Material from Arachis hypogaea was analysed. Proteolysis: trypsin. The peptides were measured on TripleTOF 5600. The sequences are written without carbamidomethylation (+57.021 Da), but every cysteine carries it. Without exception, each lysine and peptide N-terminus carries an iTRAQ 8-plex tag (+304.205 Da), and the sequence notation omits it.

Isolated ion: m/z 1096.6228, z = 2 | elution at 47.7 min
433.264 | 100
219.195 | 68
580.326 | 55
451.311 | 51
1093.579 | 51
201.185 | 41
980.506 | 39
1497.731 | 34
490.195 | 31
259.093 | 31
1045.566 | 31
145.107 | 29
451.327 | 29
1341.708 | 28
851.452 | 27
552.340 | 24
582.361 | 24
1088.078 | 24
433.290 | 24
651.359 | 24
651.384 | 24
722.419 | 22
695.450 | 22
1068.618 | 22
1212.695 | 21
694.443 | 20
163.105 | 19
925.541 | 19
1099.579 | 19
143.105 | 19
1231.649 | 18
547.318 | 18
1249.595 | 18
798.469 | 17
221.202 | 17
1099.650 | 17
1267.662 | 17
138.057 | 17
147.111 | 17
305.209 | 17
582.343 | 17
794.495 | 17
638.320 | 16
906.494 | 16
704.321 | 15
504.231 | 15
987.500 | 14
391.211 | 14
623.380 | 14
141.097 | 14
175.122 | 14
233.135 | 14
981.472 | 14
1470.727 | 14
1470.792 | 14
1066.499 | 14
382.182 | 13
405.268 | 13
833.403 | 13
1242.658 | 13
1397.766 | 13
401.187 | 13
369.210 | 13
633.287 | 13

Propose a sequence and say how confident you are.
- QFAAEEISSMVLMK, 99%

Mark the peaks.
y1 +K at 451.31, y2 +M at 582.36, y3 +L at 695.45, y5 +MV at 925.54, y8 +ISS at 1212.70, y10 +EE at 1470.79, b1 +Q at 433.26, b3 +FA at 651.38, b4 +A at 722.42, b5 +E at 851.45, b6 +E at 980.51, b7 +I at 1093.58, b9 +SS at 1267.66, b11 +MV at 1497.73, a1 at 405.27, a2 at 552.34, a3 at 623.38, parent-NH3 2+ at 1088.08